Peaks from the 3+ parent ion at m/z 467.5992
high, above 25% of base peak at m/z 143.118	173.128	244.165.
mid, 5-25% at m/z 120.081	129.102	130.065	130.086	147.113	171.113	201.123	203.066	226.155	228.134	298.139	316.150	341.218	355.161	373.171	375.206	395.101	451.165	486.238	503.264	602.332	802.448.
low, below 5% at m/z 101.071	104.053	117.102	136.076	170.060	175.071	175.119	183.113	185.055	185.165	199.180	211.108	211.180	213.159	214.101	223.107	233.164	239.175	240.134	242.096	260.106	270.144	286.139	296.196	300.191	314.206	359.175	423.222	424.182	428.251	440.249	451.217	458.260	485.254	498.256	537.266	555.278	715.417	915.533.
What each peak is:
m/z 147.11: y1 +K
m/z 244.17: y2 +P
m/z 375.21: y3 +M
m/z 503.26: y4 +Q
m/z 602.33: y5 +V
m/z 715.42: y6 +I
m/z 802.45: y7 +S
m/z 915.53: y8 +L
m/z 171.11: b2 +GI
m/z 286.14: b3 +D
m/z 373.17: b4 +S
m/z 129.10: y1-H2O
m/z 130.09: y1-NH3
m/z 226.16: y2-H2O
m/z 485.25: y4-H2O
m/z 486.24: y4-NH3
m/z 355.16: b4-H2O
m/z 143.12: a2
m/z 173.13: SL-CO internal
m/z 175.07: DS-CO internal
m/z 183.11: SL-H2O internal
m/z 185.06: DS-H2O internal
m/z 185.17: IV-CO internal
m/z 201.12: SL internal
m/z 203.07: DS internal
m/z 213.16: IV internal
m/z 228.13: VQ internal
m/z 260.11: QM internal
m/z 296.20: SLL-H2O internal
m/z 298.14: IDS-H2O internal
m/z 300.19: SIV internal
m/z 314.21: SLL internal
m/z 316.15: IDS internal
m/z 341.22: IVQ internal
m/z 359.18: VQM internal
m/z 428.25: SIVQ internal
m/z 101.07: imm. Q
m/z 104.05: imm. M
Ranked matches: {"GIDSLLSIVQMPK": "confident"}
Theoretical neutral mass: 1399.7745 Da; Mass error: +0.9 ppm; Intensity explained: 83%; Bonds covered: 11 of 12; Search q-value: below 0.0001; Neutral mass: 1399.776 Da; Order not shown by the fragments: G1-I2

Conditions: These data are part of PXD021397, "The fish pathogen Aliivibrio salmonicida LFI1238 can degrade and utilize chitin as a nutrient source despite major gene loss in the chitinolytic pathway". Sample source (organism): Aliivibrio salmonicida LFI1238. Sample conditions: strain: LFI1238; medium: minimal medium with 1% beta-chitin as sole carbon source; time: mid-exponential phase. Enzyme: trypsin. Fragmentation: HCD; instrument: Q Exactive.